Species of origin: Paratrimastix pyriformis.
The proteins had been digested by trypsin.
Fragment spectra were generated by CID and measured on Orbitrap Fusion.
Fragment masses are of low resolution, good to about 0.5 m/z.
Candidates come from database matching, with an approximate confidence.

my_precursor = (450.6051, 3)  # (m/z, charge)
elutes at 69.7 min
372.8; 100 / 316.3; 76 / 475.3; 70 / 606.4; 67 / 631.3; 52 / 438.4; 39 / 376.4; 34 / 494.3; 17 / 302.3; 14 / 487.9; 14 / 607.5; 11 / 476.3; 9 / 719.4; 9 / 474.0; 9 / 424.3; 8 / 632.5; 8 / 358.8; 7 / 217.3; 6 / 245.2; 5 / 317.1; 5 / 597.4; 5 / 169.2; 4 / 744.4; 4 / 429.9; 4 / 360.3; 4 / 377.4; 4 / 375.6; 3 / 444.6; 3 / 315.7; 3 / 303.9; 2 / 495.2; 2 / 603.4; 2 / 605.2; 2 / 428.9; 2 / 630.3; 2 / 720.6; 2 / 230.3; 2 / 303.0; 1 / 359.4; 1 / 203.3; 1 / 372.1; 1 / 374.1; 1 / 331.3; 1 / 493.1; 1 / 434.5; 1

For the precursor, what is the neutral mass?
Subtract 1.00728 from the m/z and multiply the result by 3: 1348.793 Da.

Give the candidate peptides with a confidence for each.
[+229.1629]-TYHLMVK[+229.1629]
Confidence in the match: 0.99

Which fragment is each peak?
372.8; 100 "b4^2+" / 316.3; 76 "b3^2+" / 475.3; 70 "y2" / 606.4; 67 "y3" / 631.3; 52 "b3" / 438.4; 39 "b5^2+" / 376.4; 34 "y1" / 494.3; 17 "b2" / 302.3; 14 "none" / 487.9; 14 "b6^2+" / 607.5; 11 "y3 isotope" / 476.3; 9 "y2 isotope" / 719.4; 9 "y4" / 474.0; 9 "none" / 424.3; 8 "none" / 632.5; 8 "b3 isotope" / 358.8; 7 "none" / 217.3; 6 "none" / 245.2; 5 "none" / 317.1; 5 "none" / 597.4; 5 "none" / 169.2; 4 "none" / 744.4; 4 "b4" / 429.9; 4 "none" / 360.3; 4 "y4^2+" / 377.4; 4 "y1 isotope" / 375.6; 3 "none" / 444.6; 3 "precursor-H2O^3+" / 315.7; 3 "none" / 303.9; 2 "y3^2+" / 495.2; 2 "b2 isotope" / 603.4; 2 "a3" / 605.2; 2 "none" / 428.9; 2 "none" / 630.3; 2 "none" / 720.6; 2 "none" / 230.3; 2 "none" / 303.0; 1 "none" / 359.4; 1 "none" / 203.3; 1 "none" / 372.1; 1 "none" / 374.1; 1 "none" / 331.3; 1 "none" / 493.1; 1 "none" / 434.5; 1 "none"

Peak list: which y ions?
y1, y2, y3 and y4.

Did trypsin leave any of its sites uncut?
The peptide contains none.